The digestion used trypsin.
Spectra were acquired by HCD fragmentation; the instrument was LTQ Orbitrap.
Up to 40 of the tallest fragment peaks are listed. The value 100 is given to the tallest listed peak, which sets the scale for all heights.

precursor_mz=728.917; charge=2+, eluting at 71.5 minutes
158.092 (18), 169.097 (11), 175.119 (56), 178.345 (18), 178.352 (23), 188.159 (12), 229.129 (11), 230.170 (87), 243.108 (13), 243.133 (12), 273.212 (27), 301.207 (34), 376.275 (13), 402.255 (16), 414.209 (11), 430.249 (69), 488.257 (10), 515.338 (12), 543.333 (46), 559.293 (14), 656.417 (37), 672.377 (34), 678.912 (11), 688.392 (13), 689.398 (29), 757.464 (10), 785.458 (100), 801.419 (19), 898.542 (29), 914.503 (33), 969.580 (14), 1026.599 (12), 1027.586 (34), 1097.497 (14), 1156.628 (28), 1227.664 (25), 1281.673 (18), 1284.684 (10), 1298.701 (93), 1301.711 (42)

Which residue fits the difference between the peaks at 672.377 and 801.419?
Gap of 129.042 observed, consistent with residue mass 129.043 for glutamate (E).

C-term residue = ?
R (arginine).

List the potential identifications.
1) (tmt)-AEILELAGNAAR - almost certain, 99%

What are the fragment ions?
175.119 is y1 +R, 488.257 is y5, 559.293 is y6 +A, 672.377 is y7 +L, 801.419 is y8 +E, 914.503 is y9 +L, 1027.586 is y10 +I, 1156.628 is y11 +E, 301.207 is b1 +(tmt)-A, 430.249 is b2 +E, 543.333 is b3 +I, 656.417 is b4 +L, 785.458 is b5 +E, 898.542 is b6 +L, 969.580 is b7 +A, 1026.599 is b8 +G, 158.092 is y1-NH3, 229.129 is y2-NH3, 414.209 is y4-NH3, 273.212 is a1, 402.255 is a2, 515.338 is a3, 757.464 is a5, 243.108 is internal AGN, 243.133 is internal EI, 230.170 is cleaved tag

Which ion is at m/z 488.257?
At m/z 488.257: y5, corresponding to the last 5 residues (GNAAR), charge 1+.

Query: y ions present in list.
y1, y5, y6, y7, y8, y9, y10 and y11.

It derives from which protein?
Histone H2A type 1-B/E (H2AC4, P04908, Homo sapiens), residues 61 to 72 (shared; other genes: 21).